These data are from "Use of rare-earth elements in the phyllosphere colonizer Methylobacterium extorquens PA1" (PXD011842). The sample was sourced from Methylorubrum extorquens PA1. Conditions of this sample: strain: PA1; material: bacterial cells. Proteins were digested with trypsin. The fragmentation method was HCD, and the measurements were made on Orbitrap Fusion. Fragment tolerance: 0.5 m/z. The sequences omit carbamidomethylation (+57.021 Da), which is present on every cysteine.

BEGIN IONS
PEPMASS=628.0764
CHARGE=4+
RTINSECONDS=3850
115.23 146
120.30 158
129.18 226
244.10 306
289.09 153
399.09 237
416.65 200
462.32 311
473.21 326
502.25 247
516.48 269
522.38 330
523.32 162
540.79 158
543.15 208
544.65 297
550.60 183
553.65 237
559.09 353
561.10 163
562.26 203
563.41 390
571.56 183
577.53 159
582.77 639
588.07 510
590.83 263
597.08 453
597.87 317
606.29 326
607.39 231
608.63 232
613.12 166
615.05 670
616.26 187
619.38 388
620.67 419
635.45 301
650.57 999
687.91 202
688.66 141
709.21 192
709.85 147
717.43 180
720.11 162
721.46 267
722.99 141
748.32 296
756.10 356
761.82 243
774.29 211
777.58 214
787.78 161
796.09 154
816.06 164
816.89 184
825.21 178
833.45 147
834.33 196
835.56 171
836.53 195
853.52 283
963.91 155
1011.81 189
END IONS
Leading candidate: ALDK(carb)IFILHADHEQNASTSTVR
Match probability: 30%
Also possible: (carb)-ALDKIFILHADHEQNASTSTVR, 10%
The fragments leave the site open.
Observed mass: 2508.276 Da
Ions assigned (top candidate): 120.30 is immonium F, 462.32 is y4, 559.09 is b14^3+, 563.41 is y5, 597.08 is b15^3+, 650.57 is y6, 709.85 is b12^2+, 721.46 is y7, 774.29 is b13^2+, 833.45 is y15^2+